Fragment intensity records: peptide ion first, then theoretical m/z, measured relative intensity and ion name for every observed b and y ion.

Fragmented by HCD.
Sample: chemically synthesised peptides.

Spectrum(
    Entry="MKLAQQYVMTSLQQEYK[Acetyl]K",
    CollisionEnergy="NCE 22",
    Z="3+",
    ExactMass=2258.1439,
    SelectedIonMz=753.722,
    Mz=np.array([147.113,260.143,317.218,369.195,432.226,433.224,480.282,481.760,489.766,533.282,547.280,572.323,583.806,597.804,609.324,641.320,649.326,697.862,700.381,737.383,761.891,825.921,863.444,865.441,890.442,962.513,971.974,978.525,1000.512,1057.026,1065.557,1093.553,1166.605,1194.601,1281.633,1297.646,1394.717,1396.714]),
    RelativeIntensity=np.array([45.0,11.0,27.0,4.0,11.0,20.0,38.0,27.0,11.0,16.0,16.0,10.0,23.0,25.0,33.0,15.0,17.0,11.0,11.0,67.0,27.0,15.0,26.0,100.0,23.0,44.0,5.0,39.0,4.0,28.0,41.0,29.0,40.0,17.0,12.0,30.0,10.0,5.0]),
    label=["y1+","b2+","y2+","y5++","b7++","y6++","y3+","b8++","y7++","y8++","b9++","b5+","y9++","b10++","y4+","b11++","y10++","b12++","b6+","y5+","b13++","b14++","b7+","y6+","b15++","b8+","b16++","y7+","y16++","b17++","y8+","b9+","y9+","b10+","b11+","y10+","b12+","y11+"]
)

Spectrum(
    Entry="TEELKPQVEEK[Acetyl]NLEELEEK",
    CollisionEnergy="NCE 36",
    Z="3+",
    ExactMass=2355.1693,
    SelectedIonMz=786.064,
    Mz=np.array([147.113,203.103,231.098,276.155,360.140,405.198,473.224,502.251,518.282,601.319,647.325,776.367,826.430,889.451,1003.494,1173.600,1302.642]),
    RelativeIntensity=np.array([30.0,100.0,87.0,35.0,60.0,9.0,7.0,5.0,29.0,6.0,25.0,42.0,7.0,33.0,33.0,7.0,8.0]),
    label=["y1+","y3++","b2+","y2+","b3+","y3+","b4+","y8++","y4+","b5+","y5+","y6+","b7+","y7+","y8+","y9+","y10+"]
)

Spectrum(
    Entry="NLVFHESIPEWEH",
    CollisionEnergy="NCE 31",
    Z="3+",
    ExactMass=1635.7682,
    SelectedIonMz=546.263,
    Mz=np.array([156.077,228.134,327.203,349.151,405.693,449.209,471.199,582.259,600.241,611.330,655.794,697.294,705.328,740.373,761.870,810.378,827.405,897.410,940.489,1026.453,1163.512]),
    RelativeIntensity=np.array([100.0,26.0,11.0,91.0,3.0,3.0,23.0,30.0,15.0,3.0,10.0,78.0,16.0,5.0,4.0,10.0,16.0,6.0,2.0,6.0,2.0]),
    label=["y1+","b2+","b3+","y5++","y6++","y7++","y3+","y9++","y4+","b5+","y10++","y5+","y11++","b6+","y12++","y6+","b7+","y7+","b8+","y8+","y9+"]
)

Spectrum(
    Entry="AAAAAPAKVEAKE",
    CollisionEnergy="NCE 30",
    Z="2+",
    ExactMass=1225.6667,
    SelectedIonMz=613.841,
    Mz=np.array([143.081,148.060,214.119,276.155,285.156,347.193,356.193,436.248,453.246,471.766,476.235,507.285,542.803,575.304,578.322,703.398,751.446,774.436,871.488,880.489,942.525,951.526,1013.563,1079.621,1084.600]),
    RelativeIntensity=np.array([23.0,4.0,49.0,10.0,71.0,14.0,33.0,23.0,1.0,15.0,5.0,14.0,30.0,4.0,9.0,4.0,3.0,3.0,100.0,12.0,25.0,9.0,13.0,1.0,8.0]),
    label=["b2+","y1+","b3+","y2+","b4+","y3+","b5+","y8++","b6+","y9++","y4+","y10++","y11++","y5+","y12++","y6+","b9+","y7+","y8+","b10+","y9+","b11+","y10+","b12+","y11+"]
)

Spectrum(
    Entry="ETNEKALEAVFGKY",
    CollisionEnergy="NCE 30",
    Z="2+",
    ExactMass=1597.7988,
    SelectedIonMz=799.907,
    Mz=np.array([182.081,231.098,310.176,345.140,367.198,458.225,474.183,493.743,514.266,543.277,563.319,602.278,613.334,627.840,645.322,673.315,684.372,709.370,786.399,813.414,915.442,926.498,986.479,997.535,1085.547,1125.630,1232.616,1254.673,1289.637]),
    RelativeIntensity=np.array([21.0,12.0,71.0,18.0,85.0,6.0,23.0,20.0,100.0,10.0,8.0,17.0,20.0,8.0,6.0,47.0,27.0,7.0,41.0,27.0,38.0,22.0,57.0,43.0,89.0,24.0,47.0,12.0,33.0]),
    label=["y1+","b2+","y2+","b3+","y3+","b8++","b4+","b9++","y4+","b10++","y10++","b5+","y5+","y11++","b12++","b6+","y6+","b13++","b7+","y7+","b8+","y8+","b9+","y9+","b10+","y10+","b11+","y11+","b12+"]
)

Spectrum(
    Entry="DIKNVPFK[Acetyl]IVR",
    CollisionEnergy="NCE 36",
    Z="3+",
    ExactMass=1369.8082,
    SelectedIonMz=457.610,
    Mz=np.array([175.119,229.118,274.187,279.192,352.726,357.213,387.271,401.253,471.256,557.377,570.325,667.377,704.445,801.498,814.446,900.567,1014.609]),
    RelativeIntensity=np.array([41.0,6.0,30.0,6.0,2.0,10.0,79.0,17.0,40.0,100.0,53.0,1.0,82.0,55.0,2.0,6.0,6.0]),
    label=["y1+","b2+","y2+","y4++","y5++","b3+","y3+","y6++","b4+","y4+","b5+","b6+","y5+","y6+","b7+","y7+","y8+"]
)

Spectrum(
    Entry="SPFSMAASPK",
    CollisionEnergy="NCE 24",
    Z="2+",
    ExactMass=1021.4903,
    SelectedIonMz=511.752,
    Mz=np.array([147.113,185.092,244.166,331.198,332.160,402.235,419.193,419.710,468.236,473.272,550.233,604.312,621.270,691.344,838.413]),
    RelativeIntensity=np.array([5.0,46.0,24.0,14.0,22.0,10.0,12.0,30.0,100.0,25.0,2.0,36.0,4.0,85.0,88.0]),
    label=["y1+","b2+","y2+","y3+","b3+","y4+","b4+","y8++","y9++","y5+","b5+","y6+","b6+","y7+","y8+"]
)

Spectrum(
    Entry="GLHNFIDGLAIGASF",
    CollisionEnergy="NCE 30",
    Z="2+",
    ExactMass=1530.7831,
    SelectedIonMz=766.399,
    Mz=np.array([166.086,171.113,253.118,308.172,324.155,381.177,422.215,427.711,484.253,494.261,519.772,565.298,569.283,576.314,604.825,682.367,737.888,797.394,854.416,967.500,1038.537,1151.621,1208.642,1279.679]),
    RelativeIntensity=np.array([43.0,10.0,94.0,7.0,5.0,11.0,14.0,4.0,20.0,19.0,24.0,5.0,18.0,3.0,9.0,17.0,2.0,15.0,18.0,43.0,100.0,28.0,13.0,12.0]),
    label=["y1+","b2+","y2+","b3+","y3+","y4+","b4+","b8++","b9++","y5+","b10++","y6+","b5+","b11++","b12++","b6+","y14++","b7+","b8+","b9+","b10+","b11+","b12+","b13+"]
)

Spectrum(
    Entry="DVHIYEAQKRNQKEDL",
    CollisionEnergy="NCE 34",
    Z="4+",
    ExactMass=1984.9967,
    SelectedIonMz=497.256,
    Mz=np.array([132.102,215.103,247.129,352.162,376.171,379.179,410.558,414.219,451.738,465.246,504.266,507.927,515.786,537.618,545.621,579.815,580.632,591.308,615.333,618.975,624.331,628.309,677.847,679.855,757.352,761.386,817.928,1030.564]),
    RelativeIntensity=np.array([34.8,10.1,13.0,100.0,2.9,2.9,24.6,7.2,8.7,49.3,8.7,15.9,33.3,5.8,14.5,27.5,11.6,87.0,44.9,18.8,4.3,30.4,5.8,39.1,14.5,65.2,10.1,2.9]),
    label=["y1+","b2+","y2+","b3+","y3+","b6++","y10+++","b10+++","y7++","b4+","y4+","y12+++","y8++","b13+++","y13+++","y9++","b14+++","y14+++","y10++","b15+++","y15+++","b5+","b11++","y11++","b6+","y12++","y13++","y8+"]
)

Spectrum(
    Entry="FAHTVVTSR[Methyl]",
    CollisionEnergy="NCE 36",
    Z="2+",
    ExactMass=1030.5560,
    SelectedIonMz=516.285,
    Mz=np.array([189.135,219.113,276.167,356.172,377.214,407.233,442.751,457.219,476.283,575.351,676.399,813.458,884.495]),
    RelativeIntensity=np.array([15.0,2.0,2.0,26.0,10.0,23.0,4.0,5.0,31.0,55.0,100.0,13.0,32.0]),
    label=["y1+","b2+","y2+","b3+","y3+","y7++","y8++","b4+","y4+","y5+","y6+","y7+","y8+"]
)

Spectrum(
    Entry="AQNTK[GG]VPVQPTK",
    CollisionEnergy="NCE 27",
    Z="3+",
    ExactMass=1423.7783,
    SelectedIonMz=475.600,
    Mz=np.array([147.113,200.103,248.160,314.146,329.169,335.200,345.213,378.704,384.734,415.194,473.272,505.803,556.327,572.340,613.349,657.331,669.393,756.400,768.461]),
    RelativeIntensity=np.array([2.0,22.0,2.0,4.0,5.0,44.0,28.0,2.0,2.0,7.0,6.0,2.0,4.0,8.0,4.0,15.0,100.0,6.0,8.0]),
    label=["y1+","b2+","y2+","b3+","b5++","y6++","y3+","b6++","y7++","b4+","y4+","y8++","y9++","y5+","y10++","b5+","y6+","b6+","y7+"]
)

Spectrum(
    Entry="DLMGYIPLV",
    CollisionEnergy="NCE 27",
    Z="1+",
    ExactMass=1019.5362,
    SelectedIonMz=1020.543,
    Mz=np.array([229.118,231.170,328.223,360.159,417.180,441.307,580.244,693.328]),
    RelativeIntensity=np.array([4.0,6.0,77.0,6.0,31.0,15.0,100.0,31.0]),
    label=["b2+","y2+","y3+","b3+","b4+","y4+","b5+","b6+"]
)

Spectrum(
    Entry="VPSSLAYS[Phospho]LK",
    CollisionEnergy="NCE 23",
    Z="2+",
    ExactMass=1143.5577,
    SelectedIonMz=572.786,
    Mz=np.array([147.113,197.128,260.197,284.160,371.193,427.195,484.277,523.252,555.314,590.259,661.296,774.380,861.412,948.444,1045.497]),
    RelativeIntensity=np.array([6.0,14.0,3.0,3.0,2.0,2.0,11.0,100.0,6.0,4.0,8.0,5.0,6.0,25.0,9.0]),
    label=["y1+","b2+","y2+","b3+","b4+","y3+","b5+","y9++","b6+","y4+","y5+","y6+","y7+","y8+","y9+"]
)